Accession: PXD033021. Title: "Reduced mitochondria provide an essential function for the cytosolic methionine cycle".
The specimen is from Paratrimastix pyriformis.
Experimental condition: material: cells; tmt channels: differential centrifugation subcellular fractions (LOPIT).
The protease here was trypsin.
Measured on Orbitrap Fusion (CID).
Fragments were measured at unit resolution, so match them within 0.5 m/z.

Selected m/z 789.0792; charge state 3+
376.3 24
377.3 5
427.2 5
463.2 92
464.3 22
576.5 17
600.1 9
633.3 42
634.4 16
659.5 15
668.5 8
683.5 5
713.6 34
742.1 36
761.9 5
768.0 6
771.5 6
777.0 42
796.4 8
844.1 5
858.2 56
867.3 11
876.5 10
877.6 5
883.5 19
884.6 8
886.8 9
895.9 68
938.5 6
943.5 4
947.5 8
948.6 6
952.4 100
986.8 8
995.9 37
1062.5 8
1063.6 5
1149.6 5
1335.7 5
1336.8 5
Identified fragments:
376.3 y1
377.3 y1 M+1
463.2 y2
464.3 y2 M+1
576.5 y3
633.3 y4
634.4 y4 M+1
659.5 b10-H2O^2
668.5 b10^2
742.1 b11^2
796.4 y5
867.3 b13^2
876.5 b6
877.6 b6 M+1
883.5 y6 or y13^2
886.8 b14-H2O^2 or b14-NH3^2
895.9 b14^2
947.5 b7
948.6 b7 M+1
952.4 b15^2
986.8 b16-H2O^2 or b16-NH3^2
995.9 b16^2
1062.5 b8
1063.6 b8 M+1
1149.6 b9
1335.7 b10
1336.8 b10 M+1
Likeliest peptide: [TMT6plex]-GVDVIYADSWM[Oxidation]SYGISK[TMT6plex]
Confidence in the match: 0.99
Other possibilities: none found
Modified residues: a TMT 6/10/11-plex tag on the N-terminus, oxidation on M11 and a TMT 6/10/11-plex tag on K17
Chemical formula: C102[13C]8H167N21[15N]2O32S
Error: +3.4 ppm
Share of listed intensity explained: 75%
Bonds covered: 11 of 16
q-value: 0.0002
Order taken from the database: G1-Y6